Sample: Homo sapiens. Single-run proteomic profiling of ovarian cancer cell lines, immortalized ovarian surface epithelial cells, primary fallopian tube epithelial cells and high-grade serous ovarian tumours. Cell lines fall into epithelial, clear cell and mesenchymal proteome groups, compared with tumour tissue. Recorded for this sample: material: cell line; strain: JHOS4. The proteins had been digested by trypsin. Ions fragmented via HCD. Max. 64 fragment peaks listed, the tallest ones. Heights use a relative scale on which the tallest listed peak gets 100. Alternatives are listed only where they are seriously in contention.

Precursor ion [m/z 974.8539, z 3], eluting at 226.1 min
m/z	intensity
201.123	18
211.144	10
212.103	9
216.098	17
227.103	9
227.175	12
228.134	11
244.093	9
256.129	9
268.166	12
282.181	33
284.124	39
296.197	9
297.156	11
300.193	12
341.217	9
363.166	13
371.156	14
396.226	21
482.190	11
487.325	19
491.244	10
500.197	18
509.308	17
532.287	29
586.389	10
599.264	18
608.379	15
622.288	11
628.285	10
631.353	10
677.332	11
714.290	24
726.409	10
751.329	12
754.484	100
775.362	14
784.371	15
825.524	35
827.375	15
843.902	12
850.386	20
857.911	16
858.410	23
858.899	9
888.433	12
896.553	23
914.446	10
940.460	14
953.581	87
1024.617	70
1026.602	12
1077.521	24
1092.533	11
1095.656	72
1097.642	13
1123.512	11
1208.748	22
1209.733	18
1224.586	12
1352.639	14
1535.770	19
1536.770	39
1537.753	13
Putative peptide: PGESEVDLLHFQSQFLAAGAAPAVQLVK [near certain, 99%]
PTMs: none
Chemical formula: C133H208N34O40
Calculated monoisotopic mass: 2921.5287 Da
Mass error: +3.8 ppm
Intensity explained: 68%
Backbone bonds with an ion: 20 of 27
Protein match: RNA polymerase II-associated protein 1 (RPAP1, Q9BWH6)
Ion assignments:
internal QS: 216.10
internal LL: 227.18
internal VQ: 228.13
a3: 256.13
internal PAV: 268.17
b3: 284.12
internal GAAP: 297.16
internal VQL: 341.22
internal FQS: 363.17
b4: 371.16
internal PAVQ: 396.23
b5-H2O: 482.19
y4: 487.33
b5: 500.20
internal PAVQL: 509.31
y5: 586.39
b6: 599.26
internal PAVQLV: 608.38
b7: 714.29
y7: 754.48
b14-H2O^2: 775.36
b14^2: 784.37
y8: 825.52
b8: 827.38
b15^2: 857.91
b15^2 M+1: 858.41
y9: 896.55
b16^2: 914.45
b9: 940.46
y10: 953.58
y11: 1024.62
b10: 1077.52
y12: 1095.66
y13: 1208.75
b11: 1224.59
b12: 1352.64